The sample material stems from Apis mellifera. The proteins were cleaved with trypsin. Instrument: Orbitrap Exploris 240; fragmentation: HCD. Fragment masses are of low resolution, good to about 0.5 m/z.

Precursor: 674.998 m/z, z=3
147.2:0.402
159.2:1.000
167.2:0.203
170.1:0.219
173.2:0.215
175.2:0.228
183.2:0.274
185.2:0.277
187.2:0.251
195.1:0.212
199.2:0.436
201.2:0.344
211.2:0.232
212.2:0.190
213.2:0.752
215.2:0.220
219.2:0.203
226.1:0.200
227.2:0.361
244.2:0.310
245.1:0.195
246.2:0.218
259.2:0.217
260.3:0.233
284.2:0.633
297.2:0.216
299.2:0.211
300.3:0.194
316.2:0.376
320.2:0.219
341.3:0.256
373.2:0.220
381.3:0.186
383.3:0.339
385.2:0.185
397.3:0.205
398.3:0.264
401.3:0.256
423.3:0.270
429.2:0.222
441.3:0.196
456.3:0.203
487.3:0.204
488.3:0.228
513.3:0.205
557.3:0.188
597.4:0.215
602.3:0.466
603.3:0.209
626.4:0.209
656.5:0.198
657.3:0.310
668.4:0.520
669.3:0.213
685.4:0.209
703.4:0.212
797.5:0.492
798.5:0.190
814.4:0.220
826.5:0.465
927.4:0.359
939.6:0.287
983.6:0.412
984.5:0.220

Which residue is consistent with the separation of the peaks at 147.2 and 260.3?
Gap 113.1: leucine or isoleucine (L/I), residue mass 113.1.

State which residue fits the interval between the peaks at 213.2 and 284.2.
Spacing 71.0 -> alanine (A), residue mass 71.0.

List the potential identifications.
DPAGFNPDLIWEASSYLK
Estimated confidence: 0.99

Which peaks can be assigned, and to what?
mz,ion
159.2,immonium W
213.2,b2
284.2,b3
668.4,y6
797.5,y7
602.3,b6
983.6,y8
147.2,y1
927.4,b9
185.2,a2
423.3,y3
341.3,b4
260.3,y2
488.3,b5
984.5,y8 iso1
814.4,b8
597.4,y5
669.3,y6 iso1
195.1,b2-H2O
299.2,y5²⁺
603.3,b6 iso1
798.5,y7 iso1

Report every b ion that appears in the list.
b2, b3, b4, b5, b6, b8 and b9.